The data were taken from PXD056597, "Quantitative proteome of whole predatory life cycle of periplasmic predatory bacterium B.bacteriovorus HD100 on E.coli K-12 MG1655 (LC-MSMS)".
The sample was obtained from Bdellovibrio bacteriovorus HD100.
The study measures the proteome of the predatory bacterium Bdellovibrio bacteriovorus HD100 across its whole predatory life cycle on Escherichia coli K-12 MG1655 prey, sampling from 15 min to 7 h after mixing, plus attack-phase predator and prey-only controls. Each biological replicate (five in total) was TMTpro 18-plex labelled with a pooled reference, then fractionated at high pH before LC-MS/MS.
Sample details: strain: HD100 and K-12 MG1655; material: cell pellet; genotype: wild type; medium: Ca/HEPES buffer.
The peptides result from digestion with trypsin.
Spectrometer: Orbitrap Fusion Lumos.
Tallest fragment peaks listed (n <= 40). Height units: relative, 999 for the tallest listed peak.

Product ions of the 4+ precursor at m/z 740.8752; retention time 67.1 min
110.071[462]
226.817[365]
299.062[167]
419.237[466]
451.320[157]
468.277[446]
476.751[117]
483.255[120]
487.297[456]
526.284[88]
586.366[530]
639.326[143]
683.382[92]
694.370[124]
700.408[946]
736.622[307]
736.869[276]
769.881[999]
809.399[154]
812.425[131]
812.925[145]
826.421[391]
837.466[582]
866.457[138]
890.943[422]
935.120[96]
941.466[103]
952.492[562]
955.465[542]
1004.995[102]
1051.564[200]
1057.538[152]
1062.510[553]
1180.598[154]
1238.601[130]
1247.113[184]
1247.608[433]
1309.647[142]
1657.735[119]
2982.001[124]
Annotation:
487.30: y4+
586.37: y5+
700.41: y6+
837.47: y7+
419.24: y7++
952.49: y8+
476.75: y8++
1051.56: y9+
526.28: y9++
1180.60: y10+
1309.65: y11+
1247.11: y21++
468.28: b1+
694.37: b3+
809.40: b4+
483.26: b5++
639.33: b8++
769.88: b10++
826.42: b11++
890.94: b12++
955.47: b13++
1005.00: b14++
1062.51: b15++
683.38: y6-NH3+
1238.60: y21-NH3++
736.62: prec-NH3++++
110.07: imm. H
736.87: prec-NH3++++ isotope
1247.61: y21++ isotope
Best hit: (+304.21)-YPEDRPQSFNIEEVDHNVAQLR (confidence 99%)
Chemical formula: C123[13C]7H199N35[15N]2O42
Calculated mass: 2959.4749 Da
Error: -1.1 ppm
Cleavages seen: 14 of 21
Protein match: Membrane protein (Bd1578, Q6MMP8)
Residues: 69-90
Observed mass: 2959.472 Da